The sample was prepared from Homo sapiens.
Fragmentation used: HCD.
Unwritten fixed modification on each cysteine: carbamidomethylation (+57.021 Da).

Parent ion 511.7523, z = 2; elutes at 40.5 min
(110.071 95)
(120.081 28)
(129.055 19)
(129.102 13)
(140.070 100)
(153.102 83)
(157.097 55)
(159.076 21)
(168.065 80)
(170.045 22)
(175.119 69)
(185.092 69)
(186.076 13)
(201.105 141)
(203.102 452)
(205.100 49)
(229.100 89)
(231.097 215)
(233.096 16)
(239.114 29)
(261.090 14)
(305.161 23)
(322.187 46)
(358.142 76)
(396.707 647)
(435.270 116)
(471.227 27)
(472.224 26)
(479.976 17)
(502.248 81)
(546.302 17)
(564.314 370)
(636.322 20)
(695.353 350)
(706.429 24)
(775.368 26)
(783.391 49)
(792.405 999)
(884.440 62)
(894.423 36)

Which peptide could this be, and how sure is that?
TEPMEIFR 99%

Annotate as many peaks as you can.
120.081 [imm(F)] | 175.119 [y1] | 201.105 [internal PM-CO] | 203.102 [a2] | 229.100 [internal PM] | 231.097 [b2] | 233.096 [internal ME-CO] | 261.090 [internal ME] | 305.161 [y2-NH3] | 322.187 [y2] | 358.142 [internal EPM] | 396.707 [y6^2] | 435.270 [y3] | 471.227 [internal PMEI] | 546.302 [y4-H2O] | 564.314 [y4] | 695.353 [y5] | 792.405 [y6]

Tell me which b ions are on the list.
b2.

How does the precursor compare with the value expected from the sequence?
The mass error is -0.2 ppm, as the calculated m/z is 511.7524.

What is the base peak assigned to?
The identity of the m/z 792.405 peak is y6: the last 6 residues (PMEIFR), charge 1+.